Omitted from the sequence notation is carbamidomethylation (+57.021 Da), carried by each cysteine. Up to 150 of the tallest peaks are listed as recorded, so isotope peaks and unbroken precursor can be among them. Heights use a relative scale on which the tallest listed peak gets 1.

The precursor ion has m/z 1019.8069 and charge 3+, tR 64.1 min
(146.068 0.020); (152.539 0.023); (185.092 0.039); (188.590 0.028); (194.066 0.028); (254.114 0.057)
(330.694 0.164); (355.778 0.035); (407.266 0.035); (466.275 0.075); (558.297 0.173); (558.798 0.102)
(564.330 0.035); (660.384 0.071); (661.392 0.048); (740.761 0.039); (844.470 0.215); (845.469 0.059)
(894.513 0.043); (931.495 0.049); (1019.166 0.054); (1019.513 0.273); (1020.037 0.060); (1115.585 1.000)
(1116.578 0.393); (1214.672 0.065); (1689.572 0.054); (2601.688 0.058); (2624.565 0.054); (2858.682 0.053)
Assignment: EM(+15.99)ASLSVETQSTSSEEMVPSSPSPPPPPR (confidence 35%); EMASLSVETQSTSSEEM(+15.99)VPSSPSPPPPPR (confidence 25%)
Same sequence; the site is what is uncertain.
Observed mass: 3056.399 Da
Identified fragments, taking the likeliest candidate: y4 at 466.275; y6 at 660.384; y6++ at 330.694; y8 at 844.470; y9 at 931.495; y11 at 1115.585; y11++ at 558.297; int PS at 185.092; y11++ isotope at 558.798; y6 isotope at 661.392; y8 isotope at 845.469

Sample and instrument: The sample was prepared from Homo sapiens. The proteins underwent trypsin digestion. Fragmentation | HCD.